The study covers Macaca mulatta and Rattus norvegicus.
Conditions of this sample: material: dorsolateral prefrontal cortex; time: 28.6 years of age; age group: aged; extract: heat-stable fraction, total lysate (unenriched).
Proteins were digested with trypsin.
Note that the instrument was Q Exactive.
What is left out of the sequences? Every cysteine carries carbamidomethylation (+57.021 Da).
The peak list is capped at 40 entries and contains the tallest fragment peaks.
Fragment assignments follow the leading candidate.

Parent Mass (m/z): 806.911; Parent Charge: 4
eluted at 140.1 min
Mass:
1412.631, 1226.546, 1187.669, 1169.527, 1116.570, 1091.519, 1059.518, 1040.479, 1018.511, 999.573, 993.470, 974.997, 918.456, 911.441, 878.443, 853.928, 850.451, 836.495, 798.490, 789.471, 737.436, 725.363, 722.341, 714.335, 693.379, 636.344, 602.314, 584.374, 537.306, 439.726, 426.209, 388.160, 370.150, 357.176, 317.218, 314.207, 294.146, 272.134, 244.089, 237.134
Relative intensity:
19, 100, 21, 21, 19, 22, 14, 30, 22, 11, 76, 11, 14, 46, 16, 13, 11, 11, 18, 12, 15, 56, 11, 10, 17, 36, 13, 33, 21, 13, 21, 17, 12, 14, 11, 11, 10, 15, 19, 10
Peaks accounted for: 317.218 y3 +LGK; 584.374 y6 +PGL; 999.573 y10; 1187.669 y12 +ST; 853.928 y17++; 918.456 y18++ +E; 974.997 y19++ +L; 1018.511 y20++ +S; 1116.570 y22++ +PV; 272.134 b2 +RD; 426.209 b4 +PG; 636.344 b6 +PL; 878.443 b9 +GNA; 439.726 b9++; 993.470 b10 +D; 850.451 a9
Proposed peptides:
* RDPGPLGNADPVSLESMDSVSTGKTEPGLLGK [90%]
Modified residues: none; Elemental formula: C136H226N38O50S; From protein: G protein regulated inducer of neurite outgrowth 1 (GPRIN1, F6Z5B6); Position in protein: 238-269; Species: Macaca mulatta; Residues the ladder does not order: R1-D2, P3-G4, P5-L6, G7-A9, P11-V12, S16-V20, S21-T22, G23-E26, P27-L29, L30-K32